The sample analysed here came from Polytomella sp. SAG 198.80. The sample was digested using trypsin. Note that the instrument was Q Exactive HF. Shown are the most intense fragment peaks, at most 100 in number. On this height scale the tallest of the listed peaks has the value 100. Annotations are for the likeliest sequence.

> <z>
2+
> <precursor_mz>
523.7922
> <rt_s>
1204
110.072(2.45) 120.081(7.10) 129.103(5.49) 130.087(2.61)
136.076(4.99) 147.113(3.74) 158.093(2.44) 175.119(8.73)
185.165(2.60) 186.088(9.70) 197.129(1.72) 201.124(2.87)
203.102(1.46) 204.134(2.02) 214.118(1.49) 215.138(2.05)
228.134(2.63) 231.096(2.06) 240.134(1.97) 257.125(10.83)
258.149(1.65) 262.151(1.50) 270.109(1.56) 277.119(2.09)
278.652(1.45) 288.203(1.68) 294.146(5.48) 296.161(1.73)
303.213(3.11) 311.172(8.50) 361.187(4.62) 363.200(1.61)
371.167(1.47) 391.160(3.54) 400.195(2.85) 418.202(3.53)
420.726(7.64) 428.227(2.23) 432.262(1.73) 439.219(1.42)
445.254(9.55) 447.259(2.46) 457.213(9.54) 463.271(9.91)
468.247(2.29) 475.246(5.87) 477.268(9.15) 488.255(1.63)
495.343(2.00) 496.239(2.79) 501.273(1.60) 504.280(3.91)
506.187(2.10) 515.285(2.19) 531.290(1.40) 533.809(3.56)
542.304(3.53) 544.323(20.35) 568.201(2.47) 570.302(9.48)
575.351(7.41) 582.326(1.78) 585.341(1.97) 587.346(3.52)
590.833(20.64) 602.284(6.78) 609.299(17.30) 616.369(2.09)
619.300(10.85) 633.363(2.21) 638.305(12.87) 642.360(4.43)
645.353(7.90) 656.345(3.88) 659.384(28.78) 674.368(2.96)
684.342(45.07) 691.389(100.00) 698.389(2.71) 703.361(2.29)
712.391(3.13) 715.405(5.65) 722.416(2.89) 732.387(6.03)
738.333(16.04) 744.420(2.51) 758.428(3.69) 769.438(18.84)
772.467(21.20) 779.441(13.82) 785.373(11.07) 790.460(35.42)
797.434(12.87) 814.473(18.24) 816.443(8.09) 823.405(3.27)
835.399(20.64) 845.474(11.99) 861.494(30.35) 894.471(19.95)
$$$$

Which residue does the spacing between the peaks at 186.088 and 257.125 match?
Measured gap 71.037 versus residue mass 71.037: a match to alanine (A).

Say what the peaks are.
175.12: y1+ +R
445.25: y4+ +NVG
544.32: y5+ +V
691.39: y6+ +F
790.46: y7+ +V
861.49: y8+ +A
186.09: b2+ +AN
257.13: b3+ +A
428.23: y4-NH3+
674.37: y6-NH3+
797.43: b8-H2O+
158.09: a2+
361.19: int. FVN
120.08: imm(F)

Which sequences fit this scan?
  ANAVFVNVGR (confidence 99%)